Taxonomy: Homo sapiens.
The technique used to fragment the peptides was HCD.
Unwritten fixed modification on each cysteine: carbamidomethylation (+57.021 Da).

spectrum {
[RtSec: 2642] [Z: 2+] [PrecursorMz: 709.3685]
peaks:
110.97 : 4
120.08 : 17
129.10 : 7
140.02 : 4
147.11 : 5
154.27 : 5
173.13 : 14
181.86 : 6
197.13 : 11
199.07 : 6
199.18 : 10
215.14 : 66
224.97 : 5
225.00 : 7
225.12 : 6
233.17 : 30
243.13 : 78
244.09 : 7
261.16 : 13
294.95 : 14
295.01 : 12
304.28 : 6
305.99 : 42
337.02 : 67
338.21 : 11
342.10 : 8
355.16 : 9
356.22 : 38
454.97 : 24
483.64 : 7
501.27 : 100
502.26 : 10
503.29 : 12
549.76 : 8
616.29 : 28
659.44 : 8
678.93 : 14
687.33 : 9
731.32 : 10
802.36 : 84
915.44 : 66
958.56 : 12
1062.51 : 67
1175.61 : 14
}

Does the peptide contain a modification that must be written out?
Yep: deamidation on Q1.

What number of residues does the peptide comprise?
12 amino acid residues.

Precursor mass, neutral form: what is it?
By the relation M = (m/z − 1.00728) × 2, M is 1416.722 Da.

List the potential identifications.
Q(deam)IIFIADDPQEK
Estimated probability: 99%

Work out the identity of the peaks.
147.11 (y1), 501.27 (y4), 616.29 (y5), 731.32 (y6), 802.36 (y7), 915.44 (y8), 1062.51 (y9), 1175.61 (y10), 243.13 (b2), 356.22 (b3), 503.29 (b4), 129.10 (y1-H2O), 225.12 (b2-H2O), 338.21 (b3-H2O), 215.14 (a2), 233.17 (int IF-CO), 261.16 (int IF), 355.16 (int PQE), 120.08 (F immonium)

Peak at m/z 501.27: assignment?
That peak, m/z 501.27, is y4: the last 4 residues (PQEK), charge 1+.

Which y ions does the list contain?
y1, y4, y5, y6, y7, y8, y9 and y10.